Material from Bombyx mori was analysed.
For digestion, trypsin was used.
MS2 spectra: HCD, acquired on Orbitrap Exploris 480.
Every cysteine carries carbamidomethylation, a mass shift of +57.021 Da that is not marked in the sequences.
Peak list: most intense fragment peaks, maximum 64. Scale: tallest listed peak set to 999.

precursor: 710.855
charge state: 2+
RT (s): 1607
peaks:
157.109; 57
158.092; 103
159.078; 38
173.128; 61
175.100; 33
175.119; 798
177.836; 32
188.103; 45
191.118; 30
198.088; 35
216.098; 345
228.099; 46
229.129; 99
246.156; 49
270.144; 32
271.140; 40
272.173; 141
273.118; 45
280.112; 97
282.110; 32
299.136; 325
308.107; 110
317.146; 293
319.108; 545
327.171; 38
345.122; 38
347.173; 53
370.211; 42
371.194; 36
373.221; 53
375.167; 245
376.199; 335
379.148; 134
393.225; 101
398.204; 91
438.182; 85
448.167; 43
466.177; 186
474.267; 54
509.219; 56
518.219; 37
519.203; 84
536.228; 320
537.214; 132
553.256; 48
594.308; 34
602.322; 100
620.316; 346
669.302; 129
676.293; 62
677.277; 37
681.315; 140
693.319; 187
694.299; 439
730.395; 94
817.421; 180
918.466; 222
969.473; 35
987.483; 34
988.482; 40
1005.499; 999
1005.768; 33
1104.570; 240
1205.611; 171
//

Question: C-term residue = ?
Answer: R, arginine.

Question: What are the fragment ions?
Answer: y1 175.12 | y2 272.17 | y3 373.22 | y4 474.27 | y5 602.32 | y6 730.40 | y7 817.42 | y8 918.47 | y9 1005.50 | y10 1104.57 | y11 1205.61 | b2 216.10 | b3 317.15 | y1-H2O 157.11 | y1-NH3 158.09 | y9-H2O 987.48 | y9-NH3 988.48 | y11-H2O²⁺ 594.31 | b2-H2O 198.09 | b3-H2O 299.14 | b4-H2O 398.20 | a2 188.10

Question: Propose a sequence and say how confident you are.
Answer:
  TNTVSTSQQTTPR - near certain, 99%

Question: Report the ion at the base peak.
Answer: The peak at m/z 1005.499 is y9: the last 9 residues (STSQQTTPR), charge 1+.

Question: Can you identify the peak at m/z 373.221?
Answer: Identity of m/z 373.221: y3 - the last 3 residues (TPR), charge 1+.

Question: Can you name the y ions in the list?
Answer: y1, y2, y3, y4, y5, y6, y7, y8, y9, y10 and y11.

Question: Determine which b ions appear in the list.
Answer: b2 and b3.